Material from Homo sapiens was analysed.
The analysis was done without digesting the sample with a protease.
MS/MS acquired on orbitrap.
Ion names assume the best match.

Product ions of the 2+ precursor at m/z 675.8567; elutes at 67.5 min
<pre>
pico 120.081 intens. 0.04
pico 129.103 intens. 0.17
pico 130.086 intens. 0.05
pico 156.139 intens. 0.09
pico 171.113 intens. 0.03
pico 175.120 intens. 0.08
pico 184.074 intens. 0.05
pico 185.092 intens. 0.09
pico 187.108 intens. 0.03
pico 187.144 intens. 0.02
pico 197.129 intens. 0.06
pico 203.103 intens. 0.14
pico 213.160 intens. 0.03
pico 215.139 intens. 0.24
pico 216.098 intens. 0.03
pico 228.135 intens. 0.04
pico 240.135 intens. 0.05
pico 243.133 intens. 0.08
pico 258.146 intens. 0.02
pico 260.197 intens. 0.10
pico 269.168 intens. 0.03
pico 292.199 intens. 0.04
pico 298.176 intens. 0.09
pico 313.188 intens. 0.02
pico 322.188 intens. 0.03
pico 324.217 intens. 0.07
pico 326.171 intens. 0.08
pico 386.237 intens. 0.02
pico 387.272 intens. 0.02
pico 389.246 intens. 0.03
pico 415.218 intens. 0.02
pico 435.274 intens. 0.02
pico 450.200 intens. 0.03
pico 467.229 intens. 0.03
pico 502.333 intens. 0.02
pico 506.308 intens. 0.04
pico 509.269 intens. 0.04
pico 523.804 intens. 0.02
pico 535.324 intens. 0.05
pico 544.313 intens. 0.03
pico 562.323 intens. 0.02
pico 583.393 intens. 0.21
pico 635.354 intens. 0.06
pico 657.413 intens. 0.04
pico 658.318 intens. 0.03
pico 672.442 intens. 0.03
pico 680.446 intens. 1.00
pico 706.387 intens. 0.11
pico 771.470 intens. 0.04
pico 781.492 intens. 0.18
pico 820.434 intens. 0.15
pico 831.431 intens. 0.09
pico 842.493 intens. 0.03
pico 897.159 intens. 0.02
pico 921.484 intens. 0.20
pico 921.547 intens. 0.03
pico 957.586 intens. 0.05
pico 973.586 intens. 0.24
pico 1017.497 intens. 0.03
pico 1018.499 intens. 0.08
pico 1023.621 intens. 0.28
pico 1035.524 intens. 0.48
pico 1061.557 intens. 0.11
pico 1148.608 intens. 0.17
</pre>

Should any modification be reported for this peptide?
No modification to report.

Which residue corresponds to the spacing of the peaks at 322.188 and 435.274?
The gap comes to 113.086. The residue that fits is leucine or isoleucine (L/I), residue mass 113.084.

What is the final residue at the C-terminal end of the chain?
Arginine, i.e. R.

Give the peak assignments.
y9 1035.524, y8 921.484, y10 1148.608, y7 820.434, b2 203.103, y6 706.387, b3-H2O 298.176, b2-H2O 185.092, y9-NH3 1018.499, y1 175.120, y5 635.354, y4 506.308, immonium F 120.081, y2 322.188, y3 435.274

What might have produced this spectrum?
TTINTNAEALFR
Match probability: 99%